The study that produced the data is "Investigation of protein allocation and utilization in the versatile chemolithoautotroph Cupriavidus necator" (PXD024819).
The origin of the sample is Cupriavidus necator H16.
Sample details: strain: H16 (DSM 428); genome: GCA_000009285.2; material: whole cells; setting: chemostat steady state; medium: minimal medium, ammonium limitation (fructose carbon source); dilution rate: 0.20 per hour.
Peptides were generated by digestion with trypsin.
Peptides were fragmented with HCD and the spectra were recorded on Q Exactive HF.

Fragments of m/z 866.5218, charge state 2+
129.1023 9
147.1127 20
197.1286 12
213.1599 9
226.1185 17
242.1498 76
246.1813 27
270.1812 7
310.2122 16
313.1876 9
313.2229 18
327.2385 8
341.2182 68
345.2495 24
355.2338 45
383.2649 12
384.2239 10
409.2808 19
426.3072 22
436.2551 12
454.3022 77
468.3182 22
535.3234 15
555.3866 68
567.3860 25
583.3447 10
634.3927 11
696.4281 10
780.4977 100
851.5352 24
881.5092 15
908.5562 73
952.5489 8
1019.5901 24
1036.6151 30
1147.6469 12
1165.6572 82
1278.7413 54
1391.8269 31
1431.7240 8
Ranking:
#1 AAVVLIEQGAPQPIVVK	99%
PTMs: none
Chemical formula: C80H138N20O22
Error: -0.2 ppm
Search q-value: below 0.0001
Taxon: Cupriavidus necator
Order not shown by the fragments: A1-V3, P11-Q12, P13-I14
Annotation:
129.1023	y1-H2O
147.1127	y1
213.1599	int. VL
226.1185	int. PQ
242.1498	b3
246.1813	y2
270.1812	int. AVV
310.2122	int. PIV
313.2229	a4
327.2385	y3-H2O
341.2182	b4
345.2495	y3
383.2649	int. AVVL
409.2808	int. PIVV
426.3072	a5
436.2551	int. PQPI
454.3022	b5
535.3234	int. PQPIV
555.3866	y5
567.3860	b6
634.3927	int. PQPIVV
696.4281	b7
780.4977	y7
851.5352	y8
881.5092	b9
908.5562	y9
952.5489	b10
1019.5901	y10-NH3
1036.6151	y10
1147.6469	y11-H2O
1165.6572	y11
1278.7413	y12
1391.8269	y13